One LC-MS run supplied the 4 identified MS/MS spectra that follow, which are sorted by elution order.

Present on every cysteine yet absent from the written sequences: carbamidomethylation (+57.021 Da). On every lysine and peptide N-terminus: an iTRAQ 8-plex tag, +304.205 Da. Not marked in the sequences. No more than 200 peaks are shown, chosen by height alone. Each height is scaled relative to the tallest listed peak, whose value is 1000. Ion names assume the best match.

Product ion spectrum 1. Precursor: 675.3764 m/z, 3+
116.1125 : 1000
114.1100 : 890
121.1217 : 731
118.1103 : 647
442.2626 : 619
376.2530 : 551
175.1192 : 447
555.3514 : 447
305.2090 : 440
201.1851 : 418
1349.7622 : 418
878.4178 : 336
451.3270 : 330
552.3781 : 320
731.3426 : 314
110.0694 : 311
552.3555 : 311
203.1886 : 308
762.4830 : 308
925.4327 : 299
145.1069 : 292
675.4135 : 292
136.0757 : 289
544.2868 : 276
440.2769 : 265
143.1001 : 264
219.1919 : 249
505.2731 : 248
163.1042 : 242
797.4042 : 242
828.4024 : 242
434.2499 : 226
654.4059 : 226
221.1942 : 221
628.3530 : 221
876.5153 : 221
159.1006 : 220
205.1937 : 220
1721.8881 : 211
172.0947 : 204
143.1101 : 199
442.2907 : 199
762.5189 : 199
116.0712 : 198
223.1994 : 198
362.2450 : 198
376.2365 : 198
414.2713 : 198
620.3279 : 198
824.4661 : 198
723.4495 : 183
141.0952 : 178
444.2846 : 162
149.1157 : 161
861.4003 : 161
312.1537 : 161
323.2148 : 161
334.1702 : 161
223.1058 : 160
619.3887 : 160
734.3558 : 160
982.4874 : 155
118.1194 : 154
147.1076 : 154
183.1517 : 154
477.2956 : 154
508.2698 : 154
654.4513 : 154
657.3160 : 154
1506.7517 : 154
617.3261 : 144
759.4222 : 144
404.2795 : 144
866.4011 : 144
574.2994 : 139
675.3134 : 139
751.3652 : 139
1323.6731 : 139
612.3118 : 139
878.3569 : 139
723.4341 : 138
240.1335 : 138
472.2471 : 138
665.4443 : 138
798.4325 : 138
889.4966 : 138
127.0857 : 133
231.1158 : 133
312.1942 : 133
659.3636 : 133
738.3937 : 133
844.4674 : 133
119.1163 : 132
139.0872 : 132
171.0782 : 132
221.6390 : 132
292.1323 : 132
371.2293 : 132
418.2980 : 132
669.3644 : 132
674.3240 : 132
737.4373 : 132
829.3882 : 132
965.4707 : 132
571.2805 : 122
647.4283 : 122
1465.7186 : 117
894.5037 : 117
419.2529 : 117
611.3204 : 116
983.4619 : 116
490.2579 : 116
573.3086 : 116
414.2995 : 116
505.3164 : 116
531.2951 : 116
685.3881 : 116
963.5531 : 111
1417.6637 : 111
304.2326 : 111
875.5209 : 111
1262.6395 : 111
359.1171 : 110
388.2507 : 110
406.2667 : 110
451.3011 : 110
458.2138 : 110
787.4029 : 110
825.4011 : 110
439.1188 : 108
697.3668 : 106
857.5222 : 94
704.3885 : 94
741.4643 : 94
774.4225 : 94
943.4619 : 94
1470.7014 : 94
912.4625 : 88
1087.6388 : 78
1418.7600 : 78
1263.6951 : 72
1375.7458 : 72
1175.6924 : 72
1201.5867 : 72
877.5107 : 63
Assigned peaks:
- y1, 451.3270
- y2, 552.3555
- y3, 665.4443
- y4, 762.4830
- b1, 442.2626
- b1++, 221.6390
- b2, 555.3514
- b4, 741.4643
- b4++, 371.2293
- b7++, 574.2994
- b8, 1262.6395
- b11++, 787.4029
- y3-H2O, 647.4283
- b4-H2O, 723.4495
- b6-NH3++, 508.2698
- a1, 414.2713
- parent-H2O+++, 669.3644
- H immonium, 110.0694
- Y immonium, 136.0757
- cleaved tag, 305.2090
- tag reporter, 114.1100
- tag reporter, 116.1125
- tag reporter, 118.1103
- tag reporter, 118.1194
- tag reporter, 119.1163
- tag reporter, 121.1217
Top hit: HLVSYQDDPLTK - very likely
Measured neutral mass: 2023.107 Da

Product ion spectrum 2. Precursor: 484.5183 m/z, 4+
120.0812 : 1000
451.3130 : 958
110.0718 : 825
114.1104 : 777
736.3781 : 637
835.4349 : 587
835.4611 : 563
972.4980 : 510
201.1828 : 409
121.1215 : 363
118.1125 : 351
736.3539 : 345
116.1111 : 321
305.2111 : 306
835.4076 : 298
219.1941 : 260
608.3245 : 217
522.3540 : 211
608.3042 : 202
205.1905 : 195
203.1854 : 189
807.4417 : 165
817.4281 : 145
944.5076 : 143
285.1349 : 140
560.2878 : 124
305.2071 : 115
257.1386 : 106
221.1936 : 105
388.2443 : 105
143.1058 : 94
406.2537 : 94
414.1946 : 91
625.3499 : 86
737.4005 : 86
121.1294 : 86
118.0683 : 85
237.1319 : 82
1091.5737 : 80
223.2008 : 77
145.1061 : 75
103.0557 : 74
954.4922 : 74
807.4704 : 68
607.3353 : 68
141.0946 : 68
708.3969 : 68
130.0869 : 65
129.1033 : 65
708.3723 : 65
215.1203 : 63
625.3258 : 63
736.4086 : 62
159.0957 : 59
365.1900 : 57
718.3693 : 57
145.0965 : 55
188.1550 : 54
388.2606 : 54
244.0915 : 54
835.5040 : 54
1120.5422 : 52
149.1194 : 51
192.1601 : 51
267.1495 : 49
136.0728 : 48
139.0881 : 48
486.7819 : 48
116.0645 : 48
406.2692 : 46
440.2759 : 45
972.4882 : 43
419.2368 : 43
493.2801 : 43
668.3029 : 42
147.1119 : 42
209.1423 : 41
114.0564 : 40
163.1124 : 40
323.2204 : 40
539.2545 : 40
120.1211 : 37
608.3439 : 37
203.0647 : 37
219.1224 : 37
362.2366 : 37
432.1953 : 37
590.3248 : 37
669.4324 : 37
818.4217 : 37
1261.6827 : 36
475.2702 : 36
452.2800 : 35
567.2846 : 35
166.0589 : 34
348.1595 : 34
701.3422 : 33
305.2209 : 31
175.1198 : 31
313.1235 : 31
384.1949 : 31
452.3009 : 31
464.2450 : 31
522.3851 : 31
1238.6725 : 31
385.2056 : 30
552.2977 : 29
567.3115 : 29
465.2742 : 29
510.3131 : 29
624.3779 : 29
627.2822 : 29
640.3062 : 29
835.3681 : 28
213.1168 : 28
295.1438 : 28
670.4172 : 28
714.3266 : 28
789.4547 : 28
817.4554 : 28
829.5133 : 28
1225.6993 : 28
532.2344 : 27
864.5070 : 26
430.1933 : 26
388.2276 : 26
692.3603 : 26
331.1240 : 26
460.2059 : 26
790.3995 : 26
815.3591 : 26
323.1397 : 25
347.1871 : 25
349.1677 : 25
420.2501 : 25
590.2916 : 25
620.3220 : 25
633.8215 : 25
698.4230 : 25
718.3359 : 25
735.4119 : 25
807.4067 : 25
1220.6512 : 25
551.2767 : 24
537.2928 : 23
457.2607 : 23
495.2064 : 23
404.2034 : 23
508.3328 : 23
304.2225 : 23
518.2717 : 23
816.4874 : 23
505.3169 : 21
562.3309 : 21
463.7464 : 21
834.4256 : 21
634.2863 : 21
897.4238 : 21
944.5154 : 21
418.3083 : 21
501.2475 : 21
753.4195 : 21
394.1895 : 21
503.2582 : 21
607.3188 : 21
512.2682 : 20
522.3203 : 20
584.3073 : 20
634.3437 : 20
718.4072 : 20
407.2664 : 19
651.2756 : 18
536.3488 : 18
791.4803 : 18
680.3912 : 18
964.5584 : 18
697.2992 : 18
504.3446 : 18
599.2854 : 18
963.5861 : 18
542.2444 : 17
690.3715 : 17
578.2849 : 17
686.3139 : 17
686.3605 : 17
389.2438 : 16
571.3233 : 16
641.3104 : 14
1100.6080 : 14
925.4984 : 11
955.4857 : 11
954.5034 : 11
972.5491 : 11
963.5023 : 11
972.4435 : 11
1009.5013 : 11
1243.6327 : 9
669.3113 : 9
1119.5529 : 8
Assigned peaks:
- y1, 451.3130
- y2, 522.3540
- y3, 669.4324
- y4, 816.4874
- y6, 1100.6080
- b1, 406.2537
- b3, 608.3245
- b4, 736.3781
- b5, 835.4349
- b6, 972.4980
- b7, 1119.5529
- b7++, 560.2878
- b8++, 633.8215
- y2-H2O, 504.3446
- y2-NH3, 505.3169
- b2-H2O, 475.2702
- b4-H2O, 718.3693
- b5-H2O, 817.4281
- b6-H2O, 954.4922
- b7-H2O++, 551.2767
- a5, 807.4417
- a6, 944.5076
- a7, 1091.5737
- internal-SDQ, 331.1240
- internal-QVH, 365.1900
- internal-SDQV, 430.1933
- H immonium, 110.0718
- cleaved tag, 305.2111
- tag reporter, 114.1104
- tag reporter, 116.1111
- tag reporter, 118.1125
- tag reporter, 120.1211
- tag reporter, 121.1215
Top hit: TSDQVHFFFAK - near certain
Measured neutral mass: 1934.044 Da

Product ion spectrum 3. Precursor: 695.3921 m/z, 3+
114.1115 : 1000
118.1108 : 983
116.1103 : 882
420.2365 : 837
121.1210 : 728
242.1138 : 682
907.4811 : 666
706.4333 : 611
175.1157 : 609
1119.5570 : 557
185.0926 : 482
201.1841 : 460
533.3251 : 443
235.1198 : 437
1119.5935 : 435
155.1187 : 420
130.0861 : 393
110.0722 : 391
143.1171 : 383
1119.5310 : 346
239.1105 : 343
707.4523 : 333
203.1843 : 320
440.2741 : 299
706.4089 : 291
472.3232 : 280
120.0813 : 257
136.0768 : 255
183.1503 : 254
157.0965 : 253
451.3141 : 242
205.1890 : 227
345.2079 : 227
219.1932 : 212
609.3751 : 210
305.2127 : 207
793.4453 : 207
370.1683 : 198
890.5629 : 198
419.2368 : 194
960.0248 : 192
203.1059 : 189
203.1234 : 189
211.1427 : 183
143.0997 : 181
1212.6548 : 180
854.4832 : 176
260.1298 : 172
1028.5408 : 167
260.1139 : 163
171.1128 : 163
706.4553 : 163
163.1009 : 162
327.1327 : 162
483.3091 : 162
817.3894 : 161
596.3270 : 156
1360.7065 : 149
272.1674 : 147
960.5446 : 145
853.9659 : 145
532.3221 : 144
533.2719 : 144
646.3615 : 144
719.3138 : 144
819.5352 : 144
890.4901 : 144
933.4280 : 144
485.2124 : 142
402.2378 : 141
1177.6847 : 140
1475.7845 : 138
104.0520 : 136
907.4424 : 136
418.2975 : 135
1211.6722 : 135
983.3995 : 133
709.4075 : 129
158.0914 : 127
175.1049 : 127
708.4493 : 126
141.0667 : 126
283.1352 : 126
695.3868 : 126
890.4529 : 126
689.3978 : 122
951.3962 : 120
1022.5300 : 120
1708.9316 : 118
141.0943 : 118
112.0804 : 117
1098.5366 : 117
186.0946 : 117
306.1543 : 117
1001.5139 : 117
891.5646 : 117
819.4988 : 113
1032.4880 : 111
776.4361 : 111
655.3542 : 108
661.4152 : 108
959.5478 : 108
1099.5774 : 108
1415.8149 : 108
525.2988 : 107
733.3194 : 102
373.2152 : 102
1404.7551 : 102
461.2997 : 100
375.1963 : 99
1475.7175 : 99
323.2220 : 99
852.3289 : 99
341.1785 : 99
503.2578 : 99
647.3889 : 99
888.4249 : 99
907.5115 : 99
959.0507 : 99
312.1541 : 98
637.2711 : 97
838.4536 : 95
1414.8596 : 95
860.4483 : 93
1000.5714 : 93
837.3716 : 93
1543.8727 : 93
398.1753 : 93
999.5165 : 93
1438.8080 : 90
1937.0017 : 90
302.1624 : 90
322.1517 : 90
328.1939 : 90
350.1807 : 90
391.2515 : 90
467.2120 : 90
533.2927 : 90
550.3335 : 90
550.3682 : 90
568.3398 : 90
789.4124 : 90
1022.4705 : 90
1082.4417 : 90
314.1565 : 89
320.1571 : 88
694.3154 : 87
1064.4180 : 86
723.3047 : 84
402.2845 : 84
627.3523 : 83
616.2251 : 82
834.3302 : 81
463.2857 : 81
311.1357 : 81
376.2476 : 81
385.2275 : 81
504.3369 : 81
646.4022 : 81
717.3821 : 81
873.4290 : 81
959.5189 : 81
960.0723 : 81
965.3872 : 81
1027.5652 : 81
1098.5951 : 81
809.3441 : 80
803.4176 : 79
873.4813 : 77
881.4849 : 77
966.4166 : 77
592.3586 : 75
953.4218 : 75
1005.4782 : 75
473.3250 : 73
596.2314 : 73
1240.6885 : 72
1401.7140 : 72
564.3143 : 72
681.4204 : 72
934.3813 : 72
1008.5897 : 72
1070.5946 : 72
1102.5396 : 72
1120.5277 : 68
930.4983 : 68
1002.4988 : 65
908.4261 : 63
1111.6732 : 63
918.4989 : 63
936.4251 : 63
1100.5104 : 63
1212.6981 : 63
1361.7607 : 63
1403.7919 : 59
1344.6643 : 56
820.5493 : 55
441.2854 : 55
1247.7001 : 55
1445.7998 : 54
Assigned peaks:
- y1, 175.1157
- y4, 402.2378
- y5, 533.2927
- y6, 646.3615
- y7, 793.4453
- y8, 907.4811
- y10, 1119.5570
- y11++, 776.4361
- b1, 420.2365
- b2, 533.3251
- b3++, 483.3091
- b5, 1177.6847
- b7, 1438.8080
- y1-NH3, 158.0914
- y3-NH3, 328.1939
- y8-NH3, 890.4529
- y9-NH3, 1005.4782
- y10-NH3, 1102.5396
- b11-NH3++, 918.4989
- parent-H2O+++, 689.3978
- M immonium, 104.0520
- cleaved tag, 305.2127
- tag reporter, 114.1115
- tag reporter, 116.1103
- tag reporter, 118.1108
- tag reporter, 121.1210
Top hit: DIKPDNFLMGIGR - near certain
Measured neutral mass: 2083.154 Da

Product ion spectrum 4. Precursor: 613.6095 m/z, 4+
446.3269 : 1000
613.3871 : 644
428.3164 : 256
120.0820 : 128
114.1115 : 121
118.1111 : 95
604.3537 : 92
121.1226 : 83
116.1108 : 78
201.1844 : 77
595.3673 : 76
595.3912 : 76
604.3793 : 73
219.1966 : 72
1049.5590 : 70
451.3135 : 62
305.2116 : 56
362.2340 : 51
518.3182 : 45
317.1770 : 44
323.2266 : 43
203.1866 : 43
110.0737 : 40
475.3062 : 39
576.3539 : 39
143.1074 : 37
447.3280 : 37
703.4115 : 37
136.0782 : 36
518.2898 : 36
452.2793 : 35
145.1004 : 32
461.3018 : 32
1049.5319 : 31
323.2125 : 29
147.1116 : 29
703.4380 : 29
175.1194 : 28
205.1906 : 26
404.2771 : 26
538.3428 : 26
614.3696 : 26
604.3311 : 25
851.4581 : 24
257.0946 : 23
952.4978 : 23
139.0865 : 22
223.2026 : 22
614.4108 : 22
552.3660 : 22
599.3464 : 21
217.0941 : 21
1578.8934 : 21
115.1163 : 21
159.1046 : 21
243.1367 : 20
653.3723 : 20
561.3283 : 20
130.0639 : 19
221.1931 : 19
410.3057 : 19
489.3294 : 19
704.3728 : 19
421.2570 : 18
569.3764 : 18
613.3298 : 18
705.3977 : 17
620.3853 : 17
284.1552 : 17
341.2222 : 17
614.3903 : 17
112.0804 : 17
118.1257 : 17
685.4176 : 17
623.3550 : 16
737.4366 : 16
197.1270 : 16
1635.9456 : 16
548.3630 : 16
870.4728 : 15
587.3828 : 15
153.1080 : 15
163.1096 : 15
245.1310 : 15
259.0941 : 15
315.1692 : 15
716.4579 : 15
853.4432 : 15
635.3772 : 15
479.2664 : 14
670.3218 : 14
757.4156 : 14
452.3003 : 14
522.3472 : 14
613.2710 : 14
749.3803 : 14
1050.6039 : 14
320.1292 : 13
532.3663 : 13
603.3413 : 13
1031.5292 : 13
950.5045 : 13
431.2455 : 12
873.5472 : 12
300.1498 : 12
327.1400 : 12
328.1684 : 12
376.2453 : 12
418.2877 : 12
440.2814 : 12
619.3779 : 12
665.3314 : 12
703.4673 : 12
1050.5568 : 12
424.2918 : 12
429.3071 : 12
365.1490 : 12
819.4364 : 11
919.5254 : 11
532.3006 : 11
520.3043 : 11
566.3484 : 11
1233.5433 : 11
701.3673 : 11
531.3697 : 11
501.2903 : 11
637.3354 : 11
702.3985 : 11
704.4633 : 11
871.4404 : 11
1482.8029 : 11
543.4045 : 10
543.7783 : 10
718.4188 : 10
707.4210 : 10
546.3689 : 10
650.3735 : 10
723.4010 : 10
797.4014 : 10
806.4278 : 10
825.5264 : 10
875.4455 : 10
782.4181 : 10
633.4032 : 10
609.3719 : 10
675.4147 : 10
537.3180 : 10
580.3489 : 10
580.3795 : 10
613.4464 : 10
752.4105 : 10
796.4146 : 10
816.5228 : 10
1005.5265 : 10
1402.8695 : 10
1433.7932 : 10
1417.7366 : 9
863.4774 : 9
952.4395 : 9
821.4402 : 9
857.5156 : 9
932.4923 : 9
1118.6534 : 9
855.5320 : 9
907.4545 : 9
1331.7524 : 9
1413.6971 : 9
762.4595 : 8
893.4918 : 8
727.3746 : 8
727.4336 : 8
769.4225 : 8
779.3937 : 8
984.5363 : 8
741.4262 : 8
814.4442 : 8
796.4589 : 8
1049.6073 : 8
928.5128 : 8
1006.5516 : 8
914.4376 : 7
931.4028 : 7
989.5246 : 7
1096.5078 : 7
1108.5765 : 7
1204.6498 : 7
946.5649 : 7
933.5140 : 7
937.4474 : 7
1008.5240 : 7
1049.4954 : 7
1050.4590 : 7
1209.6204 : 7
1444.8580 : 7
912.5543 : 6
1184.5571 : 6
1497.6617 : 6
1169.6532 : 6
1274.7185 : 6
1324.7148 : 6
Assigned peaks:
- y1, 175.1194
- y3, 421.2570
- y4, 518.3182
- y6, 851.4581
- y7, 952.4978
- y8, 1049.5590
- y9++, 741.4262
- y10, 1578.8934
- y11, 1635.9456
- b1, 362.2340
- b3, 604.3537
- b4, 703.4380
- b5, 816.5228
- b6, 873.5472
- b8, 1402.8695
- y4-NH3, 501.2903
- y8-H2O, 1031.5292
- b4-H2O, 685.4176
- b6-H2O, 855.5320
- cleaved tag, 305.2116
- tag reporter, 114.1115
- tag reporter, 115.1163
- tag reporter, 116.1108
- tag reporter, 118.1111
- tag reporter, 121.1226
- y8 M+1, 1050.5568
Top hit: GLEVLGPKPTFWPVFR - very likely
Measured neutral mass: 2450.409 Da

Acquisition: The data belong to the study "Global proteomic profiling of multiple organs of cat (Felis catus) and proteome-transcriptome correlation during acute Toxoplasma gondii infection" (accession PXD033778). The sample was sourced from Felis catus. The sample: time: 7 days post-infection. Cleaved with trypsin. Mass spectrometer: TripleTOF 5600.